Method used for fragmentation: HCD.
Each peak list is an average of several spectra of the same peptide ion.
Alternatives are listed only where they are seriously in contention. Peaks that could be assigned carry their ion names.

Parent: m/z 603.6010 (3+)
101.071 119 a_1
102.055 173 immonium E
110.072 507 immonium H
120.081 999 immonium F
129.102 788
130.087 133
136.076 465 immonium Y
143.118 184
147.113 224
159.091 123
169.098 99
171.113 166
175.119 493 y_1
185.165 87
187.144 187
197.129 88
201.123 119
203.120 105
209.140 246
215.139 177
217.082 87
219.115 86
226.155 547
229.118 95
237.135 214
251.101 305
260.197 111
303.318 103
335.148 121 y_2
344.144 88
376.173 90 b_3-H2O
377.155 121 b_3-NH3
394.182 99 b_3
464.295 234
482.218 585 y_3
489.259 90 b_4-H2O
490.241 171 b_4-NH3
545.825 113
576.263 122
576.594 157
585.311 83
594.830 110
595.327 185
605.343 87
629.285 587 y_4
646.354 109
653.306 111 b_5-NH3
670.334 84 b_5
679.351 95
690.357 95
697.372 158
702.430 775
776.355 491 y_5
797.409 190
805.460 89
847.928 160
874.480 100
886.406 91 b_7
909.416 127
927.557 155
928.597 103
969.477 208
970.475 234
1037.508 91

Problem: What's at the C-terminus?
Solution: R (arginine).

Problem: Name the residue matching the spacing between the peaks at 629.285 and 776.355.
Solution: The step is 147.070; phenylalanine (F) has residue mass 147.068 and matches it.

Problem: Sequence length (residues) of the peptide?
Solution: 13 residues in total.

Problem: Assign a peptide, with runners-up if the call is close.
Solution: QQHIYSEM(+15.99)FFFC(+57.02)R - 99%

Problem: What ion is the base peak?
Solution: The peak at m/z 120.081 is assigned to immonium F, which represents the immonium ion of phenylalanine.